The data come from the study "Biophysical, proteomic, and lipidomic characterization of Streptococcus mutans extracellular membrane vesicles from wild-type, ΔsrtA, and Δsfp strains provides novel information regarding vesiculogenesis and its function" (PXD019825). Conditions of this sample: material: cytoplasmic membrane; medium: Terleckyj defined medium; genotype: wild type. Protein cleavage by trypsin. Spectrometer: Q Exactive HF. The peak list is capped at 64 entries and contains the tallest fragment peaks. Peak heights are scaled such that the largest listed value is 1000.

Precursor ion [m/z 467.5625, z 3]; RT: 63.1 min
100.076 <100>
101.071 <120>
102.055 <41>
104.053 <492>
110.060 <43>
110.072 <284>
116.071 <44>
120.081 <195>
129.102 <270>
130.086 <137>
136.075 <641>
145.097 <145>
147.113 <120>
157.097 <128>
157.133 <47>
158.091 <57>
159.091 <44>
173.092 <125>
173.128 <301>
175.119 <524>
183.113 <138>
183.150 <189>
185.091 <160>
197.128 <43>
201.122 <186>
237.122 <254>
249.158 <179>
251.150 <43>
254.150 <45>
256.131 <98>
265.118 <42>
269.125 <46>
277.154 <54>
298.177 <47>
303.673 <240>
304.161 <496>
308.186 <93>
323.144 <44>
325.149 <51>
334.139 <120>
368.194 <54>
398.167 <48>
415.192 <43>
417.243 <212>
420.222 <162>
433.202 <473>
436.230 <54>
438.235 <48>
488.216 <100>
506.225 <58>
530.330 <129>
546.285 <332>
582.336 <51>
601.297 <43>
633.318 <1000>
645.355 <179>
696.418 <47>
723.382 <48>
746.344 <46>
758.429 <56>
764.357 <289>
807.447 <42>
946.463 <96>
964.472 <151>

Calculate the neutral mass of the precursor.
Evaluating 3 × (m/z − 1.00728) gives 1399.666 Da.

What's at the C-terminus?
Arginine (R).

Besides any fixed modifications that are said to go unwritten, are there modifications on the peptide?
Nope.

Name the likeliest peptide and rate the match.
ATTYSIMSIEER
Certainty: 0.99

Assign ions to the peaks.
175.119: y1, 304.161: y2, 433.202: y3, 546.285: y4, 633.318: y5, 764.357: y6, 964.472: y8, 173.092: b2, 158.091: y1-NH3, 415.192: y3-H2O, 746.344: y6-H2O, 946.463: y8-H2O, 256.131: b3-H2O, 506.225: b5-H2O, 145.097: a2, 173.128: internal SI-CO, 183.113: internal SI-H2O, 201.122: internal SI, 237.122: internal TY-CO, 265.118: internal TY, 102.055: E immonium, 104.053: M immonium, 136.075: Y immonium